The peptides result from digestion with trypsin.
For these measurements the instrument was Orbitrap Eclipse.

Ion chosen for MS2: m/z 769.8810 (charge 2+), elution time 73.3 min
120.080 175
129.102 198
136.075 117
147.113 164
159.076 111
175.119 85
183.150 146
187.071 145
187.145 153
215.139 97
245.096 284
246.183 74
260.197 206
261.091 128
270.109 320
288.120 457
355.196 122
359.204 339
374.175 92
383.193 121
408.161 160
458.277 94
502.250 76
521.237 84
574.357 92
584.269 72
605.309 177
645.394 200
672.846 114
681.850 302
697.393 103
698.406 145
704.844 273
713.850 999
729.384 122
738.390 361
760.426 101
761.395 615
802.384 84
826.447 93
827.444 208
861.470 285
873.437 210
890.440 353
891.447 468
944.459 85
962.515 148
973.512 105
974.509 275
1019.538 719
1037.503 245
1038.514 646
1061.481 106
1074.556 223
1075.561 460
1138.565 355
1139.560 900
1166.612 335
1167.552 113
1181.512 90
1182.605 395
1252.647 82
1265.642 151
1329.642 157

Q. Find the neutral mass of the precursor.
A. It is 1537.747 Da, since (m/z − 1.00728) × 2 gives that value.

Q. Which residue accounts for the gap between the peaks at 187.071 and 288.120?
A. A residue mass of 101.048, that of threonine (T), matches the observed gap of 101.049.

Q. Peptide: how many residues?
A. 14 residues long.

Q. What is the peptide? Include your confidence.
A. GETITFEGVM(ox)VPSR
Confidence: high, 99%

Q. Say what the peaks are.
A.
y1+ 175.119
y3+ 359.204
y4+ 458.277
y5+ 605.309
y7+ 761.395
y8+ 890.440
y9+ 1037.503
y10+ 1138.565
b2+ 187.071
b3+ 288.120
b5+ 502.250
y8-CH4SO+ 826.447
y9-CH4SO+ 973.512
y10-CH4SO+ 1074.556
b3-H2O+ 270.109
b4-H2O+ 383.193
a2+ 159.076
F immonium 120.080

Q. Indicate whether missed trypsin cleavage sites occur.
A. No missed sites.

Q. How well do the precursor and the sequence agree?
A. The theoretical value, m/z 769.8796, yields a relative error of +1.8 ppm.

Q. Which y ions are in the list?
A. y1, y3, y4, y5, y7, y8, y9 and y10.